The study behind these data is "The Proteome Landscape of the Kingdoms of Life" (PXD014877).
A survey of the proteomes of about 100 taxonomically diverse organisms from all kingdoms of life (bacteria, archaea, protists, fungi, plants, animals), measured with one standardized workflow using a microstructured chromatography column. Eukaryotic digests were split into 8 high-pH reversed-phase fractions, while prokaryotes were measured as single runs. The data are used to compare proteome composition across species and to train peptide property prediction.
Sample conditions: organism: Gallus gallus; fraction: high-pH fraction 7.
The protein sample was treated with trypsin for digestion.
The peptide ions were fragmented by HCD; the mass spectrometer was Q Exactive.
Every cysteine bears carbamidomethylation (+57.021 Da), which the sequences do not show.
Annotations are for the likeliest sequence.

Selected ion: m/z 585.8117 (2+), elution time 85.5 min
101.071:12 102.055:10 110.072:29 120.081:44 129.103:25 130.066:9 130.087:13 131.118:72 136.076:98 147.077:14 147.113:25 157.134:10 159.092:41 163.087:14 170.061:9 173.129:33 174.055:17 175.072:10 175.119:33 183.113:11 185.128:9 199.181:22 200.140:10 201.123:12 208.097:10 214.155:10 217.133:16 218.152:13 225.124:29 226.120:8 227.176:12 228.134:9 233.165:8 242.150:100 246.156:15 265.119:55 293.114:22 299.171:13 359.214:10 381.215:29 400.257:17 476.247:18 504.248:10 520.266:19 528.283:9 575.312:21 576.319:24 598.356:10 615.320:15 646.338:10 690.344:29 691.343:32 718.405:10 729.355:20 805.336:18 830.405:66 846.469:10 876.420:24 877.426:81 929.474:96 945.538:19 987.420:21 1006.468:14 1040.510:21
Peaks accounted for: 147.113 [y1 +K]; 218.152 [y2 +A]; 381.215 [y3 +Y]; 528.283 [y4 +F]; 615.320 [y5 +S]; 729.355 [y6 +N]; 830.405 [y7 +T]; 929.474 [y8 +V]; 242.150 [b2 +LQ]; 129.103 [y1-H2O]; 130.087 [y1-NH3]; 200.140 [y2-H2O]; 201.123 [y2-NH3]; 1040.510 [y9-NH3]; 520.266 [y9-H2O 2+]; 225.124 [b2-NH3]; 214.155 [a2]; 101.071 [immonium Q]; 120.081 [immonium F]; 136.076 [immonium Y]
Peptide matches:
- LQVTNSFYAK: high
Modifications: none
Precursor error: +0.7 ppm
Matched intensity: 43%
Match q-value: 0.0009
Protein: RING-type E3 ubiquitin transferase (TRIM24, A0A8V0YII6)
Position in protein: 852-861
Taxon: Gallus gallus
Residues the ladder does not order: L1-Q2